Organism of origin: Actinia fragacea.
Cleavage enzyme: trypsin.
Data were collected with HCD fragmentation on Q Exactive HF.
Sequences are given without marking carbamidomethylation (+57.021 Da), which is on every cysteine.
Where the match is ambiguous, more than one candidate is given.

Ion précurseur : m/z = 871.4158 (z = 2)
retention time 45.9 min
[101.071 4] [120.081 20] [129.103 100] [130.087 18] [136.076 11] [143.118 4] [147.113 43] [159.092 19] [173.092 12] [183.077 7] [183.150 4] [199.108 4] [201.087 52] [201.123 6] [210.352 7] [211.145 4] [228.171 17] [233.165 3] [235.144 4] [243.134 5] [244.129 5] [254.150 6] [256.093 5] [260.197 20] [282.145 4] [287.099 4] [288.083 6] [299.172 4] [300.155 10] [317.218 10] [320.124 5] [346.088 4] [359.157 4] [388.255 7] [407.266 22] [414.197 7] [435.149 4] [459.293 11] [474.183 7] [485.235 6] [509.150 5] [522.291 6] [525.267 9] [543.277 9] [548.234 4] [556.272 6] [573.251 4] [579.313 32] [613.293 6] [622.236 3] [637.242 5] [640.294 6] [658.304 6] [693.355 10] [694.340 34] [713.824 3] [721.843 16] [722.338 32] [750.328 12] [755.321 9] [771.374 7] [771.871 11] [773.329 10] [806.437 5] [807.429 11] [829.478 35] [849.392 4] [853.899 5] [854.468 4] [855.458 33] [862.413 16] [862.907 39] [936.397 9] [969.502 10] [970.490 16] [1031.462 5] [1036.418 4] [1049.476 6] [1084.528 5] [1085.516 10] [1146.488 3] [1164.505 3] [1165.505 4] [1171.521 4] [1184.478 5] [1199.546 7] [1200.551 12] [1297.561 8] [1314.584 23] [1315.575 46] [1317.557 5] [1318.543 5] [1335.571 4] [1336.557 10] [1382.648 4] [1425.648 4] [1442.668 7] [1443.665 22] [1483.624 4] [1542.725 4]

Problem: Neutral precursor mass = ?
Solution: Mass (neutral) 1740.817 Da, computed as (m/z − 1.00728) × 2.

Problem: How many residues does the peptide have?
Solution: Residue count: 15.

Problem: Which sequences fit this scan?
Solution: EAVKDDDYLNGDFIK
Match confidence: confident, 99%

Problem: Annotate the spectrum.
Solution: [(147.11, "y1+"), (260.20, "y2+"), (407.27, "y3+"), (522.29, "y4+"), (579.31, "y5+"), (693.36, "y6+"), (806.44, "y7+"), (969.50, "y8+"), (1084.53, "y9+"), (1199.55, "y10+"), (1314.58, "y11+"), (1442.67, "y12+"), (721.84, "y12++"), (771.37, "y13++"), (201.09, "b2+"), (300.16, "b3+"), (543.28, "b5+"), (658.30, "b6+"), (773.33, "b7+"), (936.40, "b8+"), (1049.48, "b9+"), (1335.57, "b12+"), (129.10, "y1-H2O+"), (130.09, "y1-NH3+"), (1297.56, "y11-NH3+"), (1425.65, "y12-NH3+"), (183.08, "b2-H2O+"), (282.15, "b3-H2O+"), (525.27, "b5-H2O+"), (640.29, "b6-H2O+"), (755.32, "b7-H2O+"), (1031.46, "b9-H2O+"), (1146.49, "b10-NH3+"), (1317.56, "b12-H2O+"), (1318.54, "b12-NH3+"), (173.09, "a2+"), (862.41, "precursor-H2O++"), (862.91, "precursor-NH3++"), (228.17, "int. VK"), (244.13, "int. KD"), (287.10, "int. NGD"), (320.12, "int. GDF"), (346.09, "int. DDD"), (359.16, "int. KDD"), (474.18, "int. KDDD"), (509.15, "int. DDDY"), (120.08, "F immonium"), (136.08, "Y immonium"), (771.87, "y13++ 13C")]